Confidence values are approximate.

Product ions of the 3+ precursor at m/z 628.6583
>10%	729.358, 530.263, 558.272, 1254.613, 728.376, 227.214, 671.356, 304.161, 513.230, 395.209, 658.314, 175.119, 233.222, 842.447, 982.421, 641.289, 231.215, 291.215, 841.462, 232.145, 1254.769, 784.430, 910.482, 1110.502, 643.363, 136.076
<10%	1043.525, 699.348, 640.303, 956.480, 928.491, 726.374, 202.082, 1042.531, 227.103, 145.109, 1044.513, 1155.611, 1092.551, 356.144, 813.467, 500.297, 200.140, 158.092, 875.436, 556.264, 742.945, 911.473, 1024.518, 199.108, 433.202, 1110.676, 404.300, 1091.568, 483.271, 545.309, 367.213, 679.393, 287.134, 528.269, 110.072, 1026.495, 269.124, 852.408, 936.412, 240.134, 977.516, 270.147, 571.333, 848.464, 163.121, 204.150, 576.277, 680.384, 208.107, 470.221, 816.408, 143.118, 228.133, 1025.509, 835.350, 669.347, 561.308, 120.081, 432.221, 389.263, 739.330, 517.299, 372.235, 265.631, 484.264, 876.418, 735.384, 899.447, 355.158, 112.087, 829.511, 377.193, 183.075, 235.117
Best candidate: [iTRAQ4plex]-SYYLGLSNIAQPEER 99%
Modified residues: an iTRAQ 4-plex tag on the N-terminus
Molecular formula: C81[13C]3H130N21[15N]O27
Calculated monoisotopic mass: 1882.9547 Da
Precursor error: -0.9 ppm
Explained intensity: 64%
Residues the ladder does not order: none
Fragment matches: y1 = 175.119; y2 = 304.161; y3 = 433.202; y4 = 530.263; y4²⁺ = 265.631; y5 = 658.314; y6 = 729.358; y7 = 842.447; y8 = 956.480; y9 = 1043.525; b1 = 232.145; b2 = 395.209; b3 = 558.272; b4 = 671.356; b5 = 728.376; b6 = 841.462; b7 = 928.491; b8 = 1042.531; b9 = 1155.611; y1-NH3 = 158.092; y2-NH3 = 287.134; y4-NH3 = 513.230; y5-H2O = 640.303; y5-NH3 = 641.289; y8-NH3²⁺ = 470.221; y9-NH3 = 1026.495; b2-H2O = 377.193; b7-H2O = 910.482; b8-H2O = 1024.518; b8-NH3 = 1025.509; a1 = 204.150; a2 = 367.213; a4 = 643.363; a6 = 813.467; int(PE-CO) = 199.108; int(SN) = 202.082; int(PE) = 227.103; int(PEE) = 356.144; immonium R-NH3 = 112.087; immonium Y = 136.076; intact tag = 145.109

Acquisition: Origin (species): Neisseria gonorrhoeae. The sample: material: cells; medium: GC agar; time: 20 h growth; extract: whole-cell lysate, tryptic peptides; itraq channels: reference strain ATCC 49226 (114) and three cephalosporin-resistant clinical isolates (115, 116, 117). Enzymatic digestion was performed using trypsin. The data come from Q Exactive.